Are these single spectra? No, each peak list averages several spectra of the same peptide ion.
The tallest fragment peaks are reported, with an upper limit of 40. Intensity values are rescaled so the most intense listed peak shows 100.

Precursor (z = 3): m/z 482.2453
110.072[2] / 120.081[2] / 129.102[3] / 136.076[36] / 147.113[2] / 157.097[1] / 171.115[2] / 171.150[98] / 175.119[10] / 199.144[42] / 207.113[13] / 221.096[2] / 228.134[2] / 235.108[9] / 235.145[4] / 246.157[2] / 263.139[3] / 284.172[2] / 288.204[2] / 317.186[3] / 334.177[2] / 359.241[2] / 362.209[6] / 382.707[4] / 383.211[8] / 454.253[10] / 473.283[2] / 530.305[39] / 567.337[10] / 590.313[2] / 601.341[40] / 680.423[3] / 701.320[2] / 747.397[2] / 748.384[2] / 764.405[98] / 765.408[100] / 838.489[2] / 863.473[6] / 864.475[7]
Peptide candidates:
- M[+15.9949]TQTESAILAHAR	probable, 90%
PTMs: oxidation on M1; Chemical formula: C59H101N19O21S; Calculated mass: 1443.7140 Da; Bond coverage: 7 of 12; Residues the ladder does not order: M1-E5, S6-A7
Fragment ions: 175.12 y1 +R, 246.16 y2 +A, 383.21 y3 +H, 454.25 y4 +A, 567.34 y5 +L, 284.17 y5^2, 680.42 y6 +I, 838.49 y8 +SA, 590.31 y11-NH3^2, 701.32 b7-CH4SO, 221.10 a2, 110.07 Imm-H

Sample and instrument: Sample organism: Escherichia coli. These are HCD spectra.